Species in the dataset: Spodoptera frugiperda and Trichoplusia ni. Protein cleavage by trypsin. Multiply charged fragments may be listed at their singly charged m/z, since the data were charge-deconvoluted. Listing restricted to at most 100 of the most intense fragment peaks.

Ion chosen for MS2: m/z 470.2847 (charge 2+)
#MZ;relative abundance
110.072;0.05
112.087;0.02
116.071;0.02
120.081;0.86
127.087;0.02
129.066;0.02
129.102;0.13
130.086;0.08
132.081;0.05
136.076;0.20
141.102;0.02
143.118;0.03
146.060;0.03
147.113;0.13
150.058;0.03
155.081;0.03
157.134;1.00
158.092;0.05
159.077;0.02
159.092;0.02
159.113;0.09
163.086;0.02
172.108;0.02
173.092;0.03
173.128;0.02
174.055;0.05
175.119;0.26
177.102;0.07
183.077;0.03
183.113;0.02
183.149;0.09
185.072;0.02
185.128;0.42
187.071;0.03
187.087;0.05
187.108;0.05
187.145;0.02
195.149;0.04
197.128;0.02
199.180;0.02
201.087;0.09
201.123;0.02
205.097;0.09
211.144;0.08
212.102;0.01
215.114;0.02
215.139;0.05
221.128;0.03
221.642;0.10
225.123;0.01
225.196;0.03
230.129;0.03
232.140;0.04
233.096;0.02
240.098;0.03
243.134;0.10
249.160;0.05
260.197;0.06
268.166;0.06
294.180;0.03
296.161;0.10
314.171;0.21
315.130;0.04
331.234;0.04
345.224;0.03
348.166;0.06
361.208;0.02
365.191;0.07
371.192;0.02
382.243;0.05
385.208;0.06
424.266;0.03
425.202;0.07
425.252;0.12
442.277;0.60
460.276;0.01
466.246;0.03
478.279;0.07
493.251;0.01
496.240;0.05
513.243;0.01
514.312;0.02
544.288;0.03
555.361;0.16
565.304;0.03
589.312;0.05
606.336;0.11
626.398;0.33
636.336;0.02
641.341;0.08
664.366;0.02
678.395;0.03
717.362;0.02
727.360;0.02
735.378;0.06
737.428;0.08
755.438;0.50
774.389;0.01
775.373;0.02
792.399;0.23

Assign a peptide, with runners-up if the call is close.
- ALEALPLGR	confident

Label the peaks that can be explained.
immonium R-NH3 (112.09), a2 (157.13), y1-NH3 (158.09), EA-CO internal (173.09), y1 (175.12), EA-H2O internal (183.08), LP-CO internal (183.15), b2 (185.13), EA internal (201.09), LP internal (211.14), y2-NH3 (215.11), LE-CO internal (215.14), y4^2+ (221.64), LE-H2O internal (225.12), y2 (232.14), LE internal (243.13), PLG internal (268.17), b3-H2O (296.16), b3 (314.17), y3 (345.22), b4 (385.21), y4-H2O (424.27), y4-NH3 (425.25), y4 (442.28), y5 (555.36), y6 (626.40), y7-H2O (737.43), y7 (755.44)

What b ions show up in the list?
b2, b3 and b4.

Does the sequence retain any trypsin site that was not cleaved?
No missed cleavages.

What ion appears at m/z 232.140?
Ion: y2. m/z: 232.140. Corresponds to the last 2 residues (GR), charge 1+.